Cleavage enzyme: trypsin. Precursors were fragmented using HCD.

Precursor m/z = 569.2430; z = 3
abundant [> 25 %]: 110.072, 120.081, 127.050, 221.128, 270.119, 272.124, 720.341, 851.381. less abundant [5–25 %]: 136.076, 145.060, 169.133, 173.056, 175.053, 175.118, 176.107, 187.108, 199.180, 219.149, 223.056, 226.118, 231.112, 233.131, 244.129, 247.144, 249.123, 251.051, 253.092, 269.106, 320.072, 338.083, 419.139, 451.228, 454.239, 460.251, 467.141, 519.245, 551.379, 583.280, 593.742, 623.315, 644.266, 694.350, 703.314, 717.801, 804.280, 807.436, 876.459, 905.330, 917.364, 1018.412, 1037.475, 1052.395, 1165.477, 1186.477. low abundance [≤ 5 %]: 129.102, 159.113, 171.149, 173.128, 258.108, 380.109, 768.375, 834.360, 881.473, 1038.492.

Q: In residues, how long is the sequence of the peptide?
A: Number of residues: 15.

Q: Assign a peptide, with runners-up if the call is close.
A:
#1 GDVFTC[+45.9877]SVMHEALHN (confidence 99%)

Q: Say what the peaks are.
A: 110.072: H immonium; 120.081: F immonium; 127.050: y2-NH3²⁺; 145.060: a2; 159.113: int(SV-CO); 173.056: b2; 187.108: int(SV); 219.149: int(VF-CO); 221.128: int(FT-CO); 223.056: int(TC[+45.9877]-CO); 231.112: int(FT-H2O); 244.129: a3; 247.144: int(VF); 249.123: int(FT); 251.051: int(TC[+45.9877]); 253.092: y2-NH3; 269.106: int(MH); 270.119: y2; 272.124: b3; 320.072: int(TC[+45.9877]S-H2O); 338.083: int(TC[+45.9877]S); 451.228: int(HEAL); 454.239: y4; 467.141: int(C[+45.9877]SVM); 519.245: y9²⁺; 583.280: y5; 593.742: y10²⁺; 644.266: y11²⁺; 703.314: y6-NH3; 717.801: y12²⁺; 720.341: y6; 834.360: y7-NH3; 851.381: y7; 1037.475: y9; 1186.477: y10

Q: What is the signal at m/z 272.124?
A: m/z 272.124: b3, the first 3 residues (GDV), charge 1+.